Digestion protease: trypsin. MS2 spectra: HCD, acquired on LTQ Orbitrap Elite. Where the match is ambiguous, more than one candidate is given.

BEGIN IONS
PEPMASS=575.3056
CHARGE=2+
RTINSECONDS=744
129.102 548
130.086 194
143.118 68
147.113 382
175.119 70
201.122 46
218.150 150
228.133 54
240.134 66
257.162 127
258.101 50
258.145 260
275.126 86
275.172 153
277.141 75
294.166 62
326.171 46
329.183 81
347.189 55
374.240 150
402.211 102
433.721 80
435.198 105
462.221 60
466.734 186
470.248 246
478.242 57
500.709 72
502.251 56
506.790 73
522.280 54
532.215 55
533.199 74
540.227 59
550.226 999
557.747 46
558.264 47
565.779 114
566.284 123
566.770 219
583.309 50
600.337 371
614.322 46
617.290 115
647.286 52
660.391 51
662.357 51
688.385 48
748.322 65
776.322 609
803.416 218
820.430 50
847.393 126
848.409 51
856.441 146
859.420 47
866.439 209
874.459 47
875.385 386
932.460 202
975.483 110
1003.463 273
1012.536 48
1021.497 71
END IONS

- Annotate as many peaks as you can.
  147.113	y1
218.150	y2
347.189	y3
462.221	y4
856.441	y8
1012.536	y9
294.166	b2
688.385	b6
803.416	b7
402.211	b7++
932.460	b8
466.734	b8++
502.251	b9++
129.102	y1-H2O
130.086	y1-NH3
201.122	y2-NH3
329.183	y3-H2O
277.141	b2-NH3
660.391	a6
326.171	internal-PID

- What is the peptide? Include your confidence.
  HRPSPIDEAK [very strong, 99%]

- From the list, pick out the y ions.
  y1, y2, y3, y4, y8 and y9.

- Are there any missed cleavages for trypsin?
  Zero.